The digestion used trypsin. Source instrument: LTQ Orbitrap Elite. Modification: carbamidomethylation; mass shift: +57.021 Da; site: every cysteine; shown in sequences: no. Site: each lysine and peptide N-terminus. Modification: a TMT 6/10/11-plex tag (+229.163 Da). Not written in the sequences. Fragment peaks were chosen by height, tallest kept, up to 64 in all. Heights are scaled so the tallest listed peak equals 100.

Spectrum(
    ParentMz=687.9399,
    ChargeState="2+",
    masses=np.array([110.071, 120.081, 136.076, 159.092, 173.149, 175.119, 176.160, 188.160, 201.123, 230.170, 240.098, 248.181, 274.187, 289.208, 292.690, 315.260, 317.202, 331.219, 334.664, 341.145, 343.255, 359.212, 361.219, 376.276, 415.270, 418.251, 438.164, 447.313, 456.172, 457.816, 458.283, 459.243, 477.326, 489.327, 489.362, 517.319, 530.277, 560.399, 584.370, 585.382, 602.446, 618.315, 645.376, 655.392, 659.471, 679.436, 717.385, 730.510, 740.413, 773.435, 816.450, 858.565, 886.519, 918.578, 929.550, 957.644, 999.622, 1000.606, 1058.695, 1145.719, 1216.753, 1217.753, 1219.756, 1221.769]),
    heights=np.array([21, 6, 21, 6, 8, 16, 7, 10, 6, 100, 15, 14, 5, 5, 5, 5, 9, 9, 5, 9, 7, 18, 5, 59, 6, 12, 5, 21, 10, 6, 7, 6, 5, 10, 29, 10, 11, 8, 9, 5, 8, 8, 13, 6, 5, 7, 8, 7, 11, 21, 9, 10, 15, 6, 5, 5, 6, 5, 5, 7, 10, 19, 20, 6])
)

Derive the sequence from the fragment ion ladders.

For precursor m/z 687.9399 and charge 2+: neutral mass 1373.865 Da.

Take water plus a proton (19.018) as the start and read the y series from the C-terminus:
y1 376.276: +357.258 = K(+229.16)
y2 489.362: +113.086 = L/I
y3 602.446: +113.084 = L/I
y4 730.510: +128.064 = Q
y5 858.565: +128.055 = Q
y6 957.644: +99.079 = V
y7 1058.695: +101.051 = T
MH+ - last y ion: 316.18 = S with the terminal +229.16

b ions, from the N-terminus, starting at a proton (1.007):
b1 317.202: +316.195 = S with the terminal +229.16
b2 418.251: +101.049 = T
b3 517.319: +99.068 = V
b4 645.376: +128.057 = Q
b5 773.435: +128.059 = Q
b6 886.519: +113.084 = L/I
b7 999.622: +113.103 = L/I
Remaining mass between the last b ion and MH+ - H2O: 357.24 = K(+229.16)

Match: STVQQLLK, calculated mass 1373.865 Da. The ladders do not distinguish L from I.

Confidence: very strong, 99%
Peak annotations: 230.170 (intact tag); 376.276 (y1); 489.362 (y2); 773.435 (b5); 886.519 (b6); 645.376 (b4); 418.251 (b2); 489.327 (a3); 858.565 (y5); 517.319 (b3); 317.202 (b1); 602.446 (y3); 730.510 (y4); 679.436 (precursor-NH3 2+); 999.622 (b7); 957.644 (y6); 289.208 (a1); 1058.695 (y7)